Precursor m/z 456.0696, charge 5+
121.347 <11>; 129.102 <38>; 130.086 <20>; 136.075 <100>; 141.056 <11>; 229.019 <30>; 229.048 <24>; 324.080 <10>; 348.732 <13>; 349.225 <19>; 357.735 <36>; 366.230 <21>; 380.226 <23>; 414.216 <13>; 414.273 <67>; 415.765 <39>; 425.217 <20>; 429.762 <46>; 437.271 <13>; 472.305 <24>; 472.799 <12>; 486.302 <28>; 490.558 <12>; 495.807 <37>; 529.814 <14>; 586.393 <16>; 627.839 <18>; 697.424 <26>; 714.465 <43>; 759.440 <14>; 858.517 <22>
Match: KDVRFIVLSNNYLQIRGIK - probable, 90%
Molecular formula: C104H174N30O27; Calculated monoisotopic mass: 2275.3165 Da; Error: -2.1 ppm; Intensity explained: 67%; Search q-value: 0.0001; Source protein: Neural cell adhesion molecule 1 (NCAM1, P13591); Location: 162-180; Organism: Homo sapiens
Identified fragments: y1-H2O = 129.102 | y1-NH3 = 130.086 | Imm-Y = 136.075 | y6-NH3(2+) = 349.225 | y6(2+) = 357.735 | b6(2+) = 380.226 | y7(2+) = 414.273 | b7(2+) = 429.762 | b8(2+) = 486.302 | y8(2+) = 495.807 | b9(2+) = 529.814 | y5 = 586.393 | y6-NH3 = 697.424 | y6 = 714.465 | b6 = 759.440 | b7 = 858.517

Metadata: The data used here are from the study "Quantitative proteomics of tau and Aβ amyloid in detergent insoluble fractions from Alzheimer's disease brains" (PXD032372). Source organism: Homo sapiens. Sample details: material: frontal cortex; clinical group: Alzheimer's disease. Protein digestion was performed with Lys-N. The peptide ions were fragmented by HCD; the mass spectrometer was Orbitrap Eclipse.